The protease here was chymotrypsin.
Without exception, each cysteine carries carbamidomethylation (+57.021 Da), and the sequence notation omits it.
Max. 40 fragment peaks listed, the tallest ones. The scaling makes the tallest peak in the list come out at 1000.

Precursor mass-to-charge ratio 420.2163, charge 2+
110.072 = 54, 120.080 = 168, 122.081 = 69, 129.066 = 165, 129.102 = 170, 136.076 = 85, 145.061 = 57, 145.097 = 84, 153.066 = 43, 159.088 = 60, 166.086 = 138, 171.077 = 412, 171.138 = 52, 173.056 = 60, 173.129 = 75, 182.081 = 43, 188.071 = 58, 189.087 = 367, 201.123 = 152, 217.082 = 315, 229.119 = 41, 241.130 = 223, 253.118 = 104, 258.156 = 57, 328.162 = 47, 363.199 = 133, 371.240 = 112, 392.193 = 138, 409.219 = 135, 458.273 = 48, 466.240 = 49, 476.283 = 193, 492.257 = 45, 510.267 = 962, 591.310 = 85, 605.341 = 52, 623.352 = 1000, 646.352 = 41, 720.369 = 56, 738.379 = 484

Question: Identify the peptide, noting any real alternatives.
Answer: {"TDITRSF": "99%"}

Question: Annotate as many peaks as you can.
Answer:
166.09  y1 +F
253.12  y2 +S
409.22  y3 +R
510.27  y4 +T
623.35  y5 +I
738.38  y6 +D
217.08  b2 +TD
392.19  y3-NH3
492.26  y4-H2O
605.34  y5-H2O
720.37  y6-H2O
189.09  a2
201.12  int(DI-CO)
229.12  int(DI)
258.16  int(TR)
371.24  int(ITR)
458.27  int(ITRS)
120.08  F immonium

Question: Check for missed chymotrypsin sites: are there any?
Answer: There are none.

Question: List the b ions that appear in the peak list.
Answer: b2.

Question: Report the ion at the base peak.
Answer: m/z 623.352 represents y5, namely the last 5 residues (ITRSF), charge 1+.